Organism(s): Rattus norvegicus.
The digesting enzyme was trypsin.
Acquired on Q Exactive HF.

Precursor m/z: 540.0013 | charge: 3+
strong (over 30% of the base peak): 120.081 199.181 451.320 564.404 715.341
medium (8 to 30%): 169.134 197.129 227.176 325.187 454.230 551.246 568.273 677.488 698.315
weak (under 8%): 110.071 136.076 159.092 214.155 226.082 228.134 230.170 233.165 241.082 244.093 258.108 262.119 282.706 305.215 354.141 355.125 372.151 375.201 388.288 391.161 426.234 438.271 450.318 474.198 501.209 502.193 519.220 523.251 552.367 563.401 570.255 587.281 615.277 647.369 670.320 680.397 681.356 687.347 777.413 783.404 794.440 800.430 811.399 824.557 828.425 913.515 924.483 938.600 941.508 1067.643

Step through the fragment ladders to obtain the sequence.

For the precursor at m/z 540.0013 in charge state 3+, the neutral mass is 1616.982 Da.

y series, reading in from the C-terminus, initial value water plus a proton (19.018):
y1 451.320: +432.302 = K(+304.21)
y2 564.404: +113.084 = L/I
y3 677.488: +113.084 = L/I
y4 824.557: +147.069 = F
y5 938.600: +114.043 = N
y6 1067.643: +129.043 = E
What is left from the last y ion to MH+: 550.35 = a stretch that the mass alone does not identify

With a proton (1.007) as the starting point, the b ladder from the N-terminus reads:
b2 227.176: +226.169 = maybe L/I + L/I
b 680.397: +453.221 = a stretch that the mass alone does not identify
b 794.440: +114.043 = N
b 941.508: +147.068 = F
Subtracting water and the last b ion from MH+: 658.47 = a stretch that the mass alone does not identify

Joining the ladders at b 227.176 and y 1067.643: 324.18 = a stretch that the mass alone does not identify

Partial sequence: [gap 226.169][gap 324.18]ENFLLK(tmtpro). I and L are not distinguished.

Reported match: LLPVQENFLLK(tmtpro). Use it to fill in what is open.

The gap of 226.169 is LL, calculated 226.168.
The gap of 324.18 is PVQ, calculated 324.180.
Peptide mass: 1616.983 Da (calculated).

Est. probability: 0.99
Peak labels:
120.08 → imm F
169.13 → internal-PV-CO
197.13 → internal-PV
199.18 → a2
226.08 → internal-EN-H2O
227.18 → b2
228.13 → internal-VQ
244.09 → internal-EN
258.11 → internal-QE
262.12 → internal-NF
282.71 → y2^2
305.22 → cleaved tag
325.19 → internal-PVQ
354.14 → internal-QEN-H2O
372.15 → internal-QEN
375.20 → internal-NFL
391.16 → internal-ENF
438.27 → internal-LPVQ
451.32 → y1
454.23 → internal-PVQE
519.22 → internal-QENF
564.40 → y2
568.27 → internal-PVQEN
677.49 → y3
680.40 → b6
715.34 → internal-PVQENF
777.41 → b7-NH3
794.44 → b7
824.56 → y4
913.52 → a8
924.48 → b8-NH3
938.60 → y5
941.51 → b8
1067.64 → y6